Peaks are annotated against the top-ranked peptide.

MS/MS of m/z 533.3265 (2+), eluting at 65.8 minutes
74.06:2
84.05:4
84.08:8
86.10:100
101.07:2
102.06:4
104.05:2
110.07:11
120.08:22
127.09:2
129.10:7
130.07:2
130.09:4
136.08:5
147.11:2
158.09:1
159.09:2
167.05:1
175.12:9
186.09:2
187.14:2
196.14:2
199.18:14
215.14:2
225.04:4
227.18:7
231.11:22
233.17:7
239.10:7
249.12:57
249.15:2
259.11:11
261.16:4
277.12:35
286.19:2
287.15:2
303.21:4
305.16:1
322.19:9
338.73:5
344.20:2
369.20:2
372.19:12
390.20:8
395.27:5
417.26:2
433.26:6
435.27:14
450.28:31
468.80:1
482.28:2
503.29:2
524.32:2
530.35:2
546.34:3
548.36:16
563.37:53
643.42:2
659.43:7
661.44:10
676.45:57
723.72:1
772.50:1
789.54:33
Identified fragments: 84.05 imm. E-H2O, 84.08 imm. K-NH3, 86.10 imm. L/I, 102.06 a1, 120.08 imm. F, 129.10 y1-H2O, 130.09 y1-NH3, 147.11 y1, 199.18 internal-LL-CO, 227.18 internal-LL, 233.17 internal-FL-CO, 249.12 a2, 259.11 b2-H2O, 261.16 internal-FL, 277.12 b2, 286.19 y2-NH3, 303.21 y2, 338.73 y5++, 372.19 b3-H2O, 390.20 b3, 395.27 y6++, 417.26 internal-IFR, 433.26 y3-NH3, 450.28 y3, 468.80 y7++, 503.29 b4, 524.32 precursor-H2O++, 530.35 internal-LIFR, 546.34 y4-NH3, 563.37 y4, 659.43 y5-NH3, 676.45 y5, 772.50 y6-NH3, 789.54 y6
Best candidate: EFLLIFRK 99%
Modified residues: none
Molecular formula: C53H84N12O11
Calculated monoisotopic mass: 1064.6383 Da
Precursor mass error: +0.2 ppm
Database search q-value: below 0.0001
Source protein: EF-hand domain-containing protein (DPMN_123039, A0A9D4GTP7)
Taxon: Dreissena polymorpha
Precursor neutral mass: 1064.638 Da
Residues the ladder does not order: none

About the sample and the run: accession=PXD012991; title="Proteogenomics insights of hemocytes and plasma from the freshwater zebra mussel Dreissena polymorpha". In terms of species, the sample is from Dreissena polymorpha. Cleavage enzyme: trypsin. The mass spectrometer used for acquisition was Q Exactive.